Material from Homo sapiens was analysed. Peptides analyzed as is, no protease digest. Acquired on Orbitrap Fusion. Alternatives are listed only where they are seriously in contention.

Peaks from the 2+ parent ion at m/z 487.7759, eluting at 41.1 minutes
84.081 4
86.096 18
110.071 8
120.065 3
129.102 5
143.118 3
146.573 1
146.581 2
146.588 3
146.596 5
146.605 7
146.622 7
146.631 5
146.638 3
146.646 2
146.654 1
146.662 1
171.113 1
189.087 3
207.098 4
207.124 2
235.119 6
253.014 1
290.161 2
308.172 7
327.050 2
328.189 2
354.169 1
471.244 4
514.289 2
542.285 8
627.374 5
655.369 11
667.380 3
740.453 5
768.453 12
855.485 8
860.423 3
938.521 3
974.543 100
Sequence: GLHPHLIST, 99%
Modified residues: none
Precursor mass error: +2.8 ppm
Matched intensity: 75%
Backbone bonds with an ion: 6 of 8
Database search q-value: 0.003
Protein match: ATP-dependent DNA helicase DDX31 (DDX31, Q9H8H2)
Position in protein: 236-244
Species: Homo sapiens
Observed mass: 973.537 Da
Stretches of unproven order: G1-L2, P4-H5
Interpreted peaks: 86.096 imm L/I | 110.071 imm H | 120.065 y1+ | 143.118 a2+ | 171.113 b2+ | 189.087 y2-H2O+ | 207.098 y2+ | 290.161 b3-H2O+ | 308.172 b3+ | 328.189 b6++ | 514.289 a5+ | 542.285 b5+ | 627.374 a6+ | 655.369 b6+ | 667.380 y6+ | 740.453 a7+ | 768.453 b7+ | 855.485 b8+ | 974.543 precursor+